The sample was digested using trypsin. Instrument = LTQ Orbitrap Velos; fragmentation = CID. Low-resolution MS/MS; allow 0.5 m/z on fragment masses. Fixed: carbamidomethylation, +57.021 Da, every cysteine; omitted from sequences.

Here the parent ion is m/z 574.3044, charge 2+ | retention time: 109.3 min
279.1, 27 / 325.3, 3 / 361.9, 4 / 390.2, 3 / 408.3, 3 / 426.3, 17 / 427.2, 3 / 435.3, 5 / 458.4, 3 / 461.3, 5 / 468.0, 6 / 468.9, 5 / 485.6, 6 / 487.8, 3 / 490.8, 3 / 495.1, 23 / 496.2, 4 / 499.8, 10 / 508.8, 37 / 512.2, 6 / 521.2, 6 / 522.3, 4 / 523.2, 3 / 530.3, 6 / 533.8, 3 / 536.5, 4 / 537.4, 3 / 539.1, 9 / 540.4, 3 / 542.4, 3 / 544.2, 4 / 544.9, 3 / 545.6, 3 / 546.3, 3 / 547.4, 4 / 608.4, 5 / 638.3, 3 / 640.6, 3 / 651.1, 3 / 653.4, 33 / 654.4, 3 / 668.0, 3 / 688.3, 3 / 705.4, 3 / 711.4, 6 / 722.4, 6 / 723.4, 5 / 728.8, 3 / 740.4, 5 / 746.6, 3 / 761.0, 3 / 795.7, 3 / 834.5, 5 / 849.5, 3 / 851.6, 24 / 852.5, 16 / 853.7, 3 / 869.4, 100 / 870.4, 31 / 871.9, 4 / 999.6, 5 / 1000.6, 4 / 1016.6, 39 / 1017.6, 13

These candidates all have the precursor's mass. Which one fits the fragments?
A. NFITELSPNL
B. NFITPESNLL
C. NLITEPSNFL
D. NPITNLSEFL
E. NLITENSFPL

D
The b and y ions that match come to 1 for A, 1 for B, 4 for C, 12 for D and 1 for E.

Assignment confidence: 0.99
Fragment ions: y2 279.1, y4 495.1, y5 608.4, b3 325.3, b4 426.3, b5 540.4, b6 653.4, b7 740.4, b8 869.4, b9 1016.6, y3-H2O 390.2, y6-NH3 705.4, b8-H2O 851.6, b4 M+1 427.2, y4 M+1 496.2, b6 M+1 654.4, b8-H2O M+1 852.5, b8 M+1 870.4, b9 M+1 1017.6